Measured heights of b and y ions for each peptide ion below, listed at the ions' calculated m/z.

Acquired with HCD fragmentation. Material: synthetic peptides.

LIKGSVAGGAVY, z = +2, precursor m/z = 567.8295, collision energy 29
mz:1021.568 int:10 y11;
mz:953.578 int:230 b11;
mz:908.484 int:101 y10;
mz:854.509 int:999 b10;
mz:783.472 int:293 b9;
mz:780.389 int:3 y9;
mz:726.451 int:40 b8;
mz:669.429 int:69 b7;
mz:636.335 int:2 y7;
mz:598.392 int:61 b6;
mz:537.267 int:12 y6;
mz:499.324 int:22 b5;
mz:477.293 int:22 b11++;
mz:466.230 int:8 y5;
mz:427.758 int:202 b10++;
mz:412.292 int:9 b4;
mz:409.208 int:5 y4;
mz:392.240 int:256 b9++;
mz:363.729 int:28 b8++;
mz:355.270 int:10 b3;
mz:352.187 int:6 y3;
mz:335.218 int:3 b7++;
mz:281.150 int:410 y2;
mz:227.175 int:79 b2;
mz:182.081 int:837 y1

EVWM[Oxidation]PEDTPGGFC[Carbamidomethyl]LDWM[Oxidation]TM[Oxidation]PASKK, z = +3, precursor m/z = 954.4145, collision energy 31
mz:1499.669 int:76 y12;
mz:1339.638 int:54 y11;
mz:1226.554 int:114 y10;
mz:1150.505 int:535 y20++;
mz:1111.527 int:225 y9;
mz:979.944 int:116 y17++;
mz:929.420 int:530 y16++;
mz:925.448 int:130 y8;
mz:778.413 int:199 y7;
mz:677.365 int:108 y6;
mz:562.233 int:486 b4;
mz:530.330 int:956 y5;
mz:415.198 int:999 b3;
mz:362.240 int:221 y3;
mz:275.208 int:126 y2;
mz:229.118 int:190 b2;
mz:147.113 int:117 y1

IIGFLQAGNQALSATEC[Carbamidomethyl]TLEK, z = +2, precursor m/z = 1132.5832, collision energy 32
mz:1833.901 int:54 y17;
mz:1720.817 int:139 y16;
mz:1592.758 int:483 y15;
mz:1521.721 int:601 y14;
mz:1464.700 int:169 y13;
mz:1350.657 int:204 y12;
mz:1222.598 int:572 y11;
mz:1151.561 int:535 y10;
mz:1113.605 int:87 b11;
mz:1042.568 int:36 b10;
mz:1038.477 int:999 y9;
mz:951.445 int:462 y8;
mz:914.509 int:52 b9;
mz:880.408 int:540 y7;
mz:779.360 int:347 y6;
mz:761.364 int:47 y14++;
mz:743.445 int:91 b7;
mz:672.408 int:147 b6;
mz:650.318 int:599 y5;
mz:544.349 int:145 b5;
mz:490.287 int:281 y4;
mz:431.265 int:747 b4;
mz:284.197 int:753 b3;
mz:276.155 int:124 y2;
mz:227.175 int:559 b2;
mz:147.113 int:132 y1